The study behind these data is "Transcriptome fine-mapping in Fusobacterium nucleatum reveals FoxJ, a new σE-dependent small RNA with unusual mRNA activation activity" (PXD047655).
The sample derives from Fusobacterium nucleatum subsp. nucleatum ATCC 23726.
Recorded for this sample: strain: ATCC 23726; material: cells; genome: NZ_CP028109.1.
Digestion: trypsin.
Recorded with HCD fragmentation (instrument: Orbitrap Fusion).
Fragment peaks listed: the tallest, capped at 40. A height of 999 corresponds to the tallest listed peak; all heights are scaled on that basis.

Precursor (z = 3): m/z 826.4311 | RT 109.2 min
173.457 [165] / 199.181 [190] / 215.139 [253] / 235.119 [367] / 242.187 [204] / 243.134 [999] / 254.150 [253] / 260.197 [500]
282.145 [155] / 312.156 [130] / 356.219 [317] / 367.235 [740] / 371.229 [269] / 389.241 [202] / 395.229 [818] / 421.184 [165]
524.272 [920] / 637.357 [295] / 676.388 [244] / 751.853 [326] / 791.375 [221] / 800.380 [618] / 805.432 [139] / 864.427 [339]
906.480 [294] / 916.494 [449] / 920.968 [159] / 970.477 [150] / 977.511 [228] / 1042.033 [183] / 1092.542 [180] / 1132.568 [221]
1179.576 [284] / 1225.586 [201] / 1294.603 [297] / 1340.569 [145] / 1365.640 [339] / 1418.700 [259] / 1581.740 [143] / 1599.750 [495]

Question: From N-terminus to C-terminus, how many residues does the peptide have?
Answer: 23 residues long.

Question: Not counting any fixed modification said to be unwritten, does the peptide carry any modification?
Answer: Yes. Modification(s): cyclisation to pyroglutamate on the N-terminus.

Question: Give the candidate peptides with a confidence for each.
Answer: [Gln->pyro-Glu]-QGILELIKPHADSGETESSIELK
Reliability: 99%
Other possibilities: none found

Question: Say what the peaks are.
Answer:
- 215.139: int(LE-CO)
- 235.119: int(PH)
- 242.187: y2-H2O
- 243.134: int(LE)
- 254.150: a3
- 260.197: y2
- 282.145: b3
- 356.219: int(ILE)
- 367.235: a4
- 371.229: y3-H2O
- 389.241: y3
- 395.229: b4
- 421.184: int(PHAD)
- 524.272: b5
- 637.357: b6
- 676.388: y6
- 751.853: y14++
- 791.375: y15-H2O++
- 800.380: y15++
- 805.432: y7
- 864.427: y16++
- 906.480: y8
- 920.968: y17++
- 977.511: y18++
- 1042.033: y19++
- 1092.542: y10
- 1179.576: y11
- 1294.603: y12
- 1365.640: y13
- 1581.740: y15-H2O
- 1599.750: y15

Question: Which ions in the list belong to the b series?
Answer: b3, b4, b5 and b6.

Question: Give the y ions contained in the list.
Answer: y2, y3, y6, y7, y8, y10, y11, y12, y13, y14, y15, y16, y17, y18 and y19.

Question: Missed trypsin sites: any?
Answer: No, none.